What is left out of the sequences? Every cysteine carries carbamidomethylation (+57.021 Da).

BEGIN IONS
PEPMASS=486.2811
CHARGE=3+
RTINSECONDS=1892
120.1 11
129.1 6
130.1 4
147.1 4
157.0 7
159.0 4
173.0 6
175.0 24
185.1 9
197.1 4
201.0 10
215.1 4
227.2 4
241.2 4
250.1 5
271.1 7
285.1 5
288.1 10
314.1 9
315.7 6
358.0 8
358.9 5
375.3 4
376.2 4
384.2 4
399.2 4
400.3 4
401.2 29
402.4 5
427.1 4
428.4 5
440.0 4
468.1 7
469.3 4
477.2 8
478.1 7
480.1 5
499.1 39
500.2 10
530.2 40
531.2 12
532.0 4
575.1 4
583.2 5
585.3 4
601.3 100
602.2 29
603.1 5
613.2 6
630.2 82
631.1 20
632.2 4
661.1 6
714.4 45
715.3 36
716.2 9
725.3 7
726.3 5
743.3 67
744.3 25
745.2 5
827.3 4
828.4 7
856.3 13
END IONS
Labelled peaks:
157.0	y1-H2O
175.0	y1
201.0	y3^2+
250.1	b4^2+
271.1	y2-NH3
285.1	b2
288.1	y2
401.2	y3
402.4	y3 isotope
499.1	b4
500.2	b4 isotope
530.2	y4
531.2	y4 isotope
585.3	b10^2+
601.3	y5
602.2	y5 isotope
613.2	b5-NH3
630.2	b5
631.1	b5 isotope
714.4	y6
725.3	b6-H2O
743.3	b6
744.3	b6 isotope
856.3	b7
Assignment: QRVDMLLAELLR (prob. 99%)
Elemental formula: C63H113N19O18S | Calculated mass: 1455.8232 Da | Mass error: -1.2 ppm | Bond coverage: 9 of 11 | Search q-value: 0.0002 | Protein match: Mediator of RNA polymerase II transcription subunit 6 (MED6, Q8MSX2) | Precursor neutral mass: 1455.821 Da

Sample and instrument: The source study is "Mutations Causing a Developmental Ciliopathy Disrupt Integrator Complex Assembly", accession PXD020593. The study's record names Drosophila melanogaster and Homo sapiens. Nuclear extracts, anti-FLAG agarose immunoprecipitation, S-Trap digestion with trypsin; nanoLC-MS/MS on C18 PepMap column, Orbitrap Fusion, positive mode top-speed DDA with ion-trap CID MS/MS, label free. Proteins were cut into peptides with trypsin. Spectrometer: Orbitrap Fusion. Low-resolution MS/MS; allow 0.5 m/z on fragment masses.